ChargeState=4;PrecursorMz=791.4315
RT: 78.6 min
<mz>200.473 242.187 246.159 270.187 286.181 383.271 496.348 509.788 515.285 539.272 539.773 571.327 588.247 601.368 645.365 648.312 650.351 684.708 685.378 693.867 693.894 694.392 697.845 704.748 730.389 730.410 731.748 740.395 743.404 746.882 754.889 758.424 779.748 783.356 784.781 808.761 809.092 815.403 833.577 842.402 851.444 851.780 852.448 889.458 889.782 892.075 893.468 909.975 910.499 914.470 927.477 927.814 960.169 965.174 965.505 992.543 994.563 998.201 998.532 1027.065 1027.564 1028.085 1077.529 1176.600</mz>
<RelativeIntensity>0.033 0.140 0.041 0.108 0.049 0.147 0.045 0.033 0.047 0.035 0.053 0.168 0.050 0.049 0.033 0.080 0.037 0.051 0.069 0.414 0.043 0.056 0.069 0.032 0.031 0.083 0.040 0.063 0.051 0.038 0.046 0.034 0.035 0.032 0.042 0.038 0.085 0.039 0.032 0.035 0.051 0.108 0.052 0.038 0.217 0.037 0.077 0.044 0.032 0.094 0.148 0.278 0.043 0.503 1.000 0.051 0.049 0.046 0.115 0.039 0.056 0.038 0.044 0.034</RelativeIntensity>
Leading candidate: (cam)-IVLLDESFHPLNELVPLVYVEDPKGNR (fairly confident)
Modifications: carbamidomethylation on the N-terminus
Chemical formula: C145H228N36O43
Monoisotopic mass: 3161.6761 Da
Matched intensity: 65%
Bond coverage: 14 of 26
Neutral mass: 3161.697 Da
Residues whose order the peaks leave open: E6-F8, P10-L14, P16-L17, E21-D22, P23-R27
Marked peaks: 242.187 a2+ | 383.271 b3+ | 496.348 b4+ | 539.272 y9++ | 571.327 y5+ | 684.708 y18+++ | 693.867 y12++ | 730.389 y19+++ | 743.404 y13++ | 815.403 y7+ | 851.444 y22+++ | 851.780 y22+++ 13C | 889.782 y23+++ | 914.470 y8+ | 927.477 y24+++ | 927.814 y24+++ 13C | 965.174 y25+++ | 965.505 y25+++ 13C | 998.201 y26+++ | 998.532 y26+++ 13C | 1077.529 y9+ | 1176.600 y10+

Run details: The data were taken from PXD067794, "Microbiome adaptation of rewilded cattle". Organism: Bos taurus. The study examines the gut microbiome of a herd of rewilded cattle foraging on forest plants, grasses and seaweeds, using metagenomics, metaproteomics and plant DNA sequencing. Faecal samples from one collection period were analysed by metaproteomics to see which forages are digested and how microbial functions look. Experimental condition: material: feces; setting: rewilded free-ranging herd, forest and coastal foraging; extract: microbial cell protein, in-gel tryptic digest. The proteins underwent trypsin digestion. The data come from timsTOF Pro.